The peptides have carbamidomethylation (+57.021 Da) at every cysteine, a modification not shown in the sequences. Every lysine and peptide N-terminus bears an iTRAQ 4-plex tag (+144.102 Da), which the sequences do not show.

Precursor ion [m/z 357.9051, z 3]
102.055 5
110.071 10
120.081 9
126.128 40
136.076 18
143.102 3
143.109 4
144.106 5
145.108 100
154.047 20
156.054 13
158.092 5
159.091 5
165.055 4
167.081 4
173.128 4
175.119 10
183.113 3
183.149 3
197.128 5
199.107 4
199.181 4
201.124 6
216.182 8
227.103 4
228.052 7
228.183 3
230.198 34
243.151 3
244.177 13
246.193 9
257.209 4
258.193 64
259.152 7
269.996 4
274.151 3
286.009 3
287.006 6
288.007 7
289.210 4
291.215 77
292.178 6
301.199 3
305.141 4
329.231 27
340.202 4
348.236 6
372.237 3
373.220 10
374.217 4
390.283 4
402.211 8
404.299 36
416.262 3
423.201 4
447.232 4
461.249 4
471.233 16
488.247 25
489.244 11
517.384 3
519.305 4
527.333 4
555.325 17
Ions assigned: 102.055 -> imm(E); 145.108 -> cleaved tag; 230.198 -> a1; 258.193 -> b1; 291.215 -> y1; 329.231 -> b2; 404.299 -> y2; 517.384 -> y3; 527.333 -> a4; 555.325 -> b4
Candidates, best first:
  IAPEILK 0.80
  LAPEILK 0.15

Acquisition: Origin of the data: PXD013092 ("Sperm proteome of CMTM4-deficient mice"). Organism: Mus musculus. Digestion was done with trypsin. Instrument | Q Exactive.